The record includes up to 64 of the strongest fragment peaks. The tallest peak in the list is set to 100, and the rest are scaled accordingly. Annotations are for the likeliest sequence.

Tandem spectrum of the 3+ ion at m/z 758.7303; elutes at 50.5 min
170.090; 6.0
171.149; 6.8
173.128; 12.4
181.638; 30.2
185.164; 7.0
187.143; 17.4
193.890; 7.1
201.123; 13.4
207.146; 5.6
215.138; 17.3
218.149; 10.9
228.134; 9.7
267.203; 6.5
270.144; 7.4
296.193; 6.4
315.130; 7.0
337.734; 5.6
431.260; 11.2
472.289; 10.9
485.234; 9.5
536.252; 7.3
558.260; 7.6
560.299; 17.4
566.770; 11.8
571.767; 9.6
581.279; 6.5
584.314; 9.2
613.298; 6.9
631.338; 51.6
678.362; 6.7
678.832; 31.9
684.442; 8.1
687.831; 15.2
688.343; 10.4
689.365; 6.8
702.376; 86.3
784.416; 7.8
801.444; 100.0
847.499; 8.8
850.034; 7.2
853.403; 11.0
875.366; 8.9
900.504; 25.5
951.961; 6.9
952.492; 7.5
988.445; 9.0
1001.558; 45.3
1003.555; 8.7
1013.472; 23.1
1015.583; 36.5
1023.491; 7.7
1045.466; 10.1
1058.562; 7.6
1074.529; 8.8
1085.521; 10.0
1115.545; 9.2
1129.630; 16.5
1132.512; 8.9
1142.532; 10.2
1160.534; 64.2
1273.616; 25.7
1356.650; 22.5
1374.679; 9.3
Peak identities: 218.149 y2 +AK, 431.260 y4 +NV, 560.299 y5 +E, 631.338 y6 +A, 702.376 y7 +A, 801.444 y8 +V, 900.504 y9 +V, 1001.558 y10 +T, 215.138 b2 +TL, 1013.472 b10, 1160.534 b11 +F, 1273.616 b12 +I, 687.831 b13 2+ +T, 201.123 y2-NH3, 784.416 y8-NH3, 1142.532 b11-H2O, 571.767 b11-H2O 2+, 1356.650 b13-H2O, 678.832 b13-H2O 2+, 187.143 a2, 315.130 int AEN
Likeliest peptide: TLAPHGTYN[Deamidated]GFITVVAAENVAK
Estimated confidence: fairly high, 95%
Modifications: deamidation on N9; Chemical formula: C103H160N26O32; Monoisotopic mass: 2273.1692 Da; Bond coverage: 11 of 21; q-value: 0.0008; From protein: Tricalbin-3 (TCB3, Q03640); Protein positions: 1408-1429; Taxon: Saccharomyces cerevisiae; Precursor neutral mass: 2273.169 Da

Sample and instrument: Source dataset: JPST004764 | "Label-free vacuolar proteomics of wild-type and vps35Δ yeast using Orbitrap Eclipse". The sample derives from Saccharomyces cerevisiae. Sample conditions: strain: BY4741; material: isolated vacuoles; genotype: vps35 deletion; time: stationary phase. Protease for the digest: trypsin. Which instrument and fragmentation? Orbitrap Eclipse and HCD.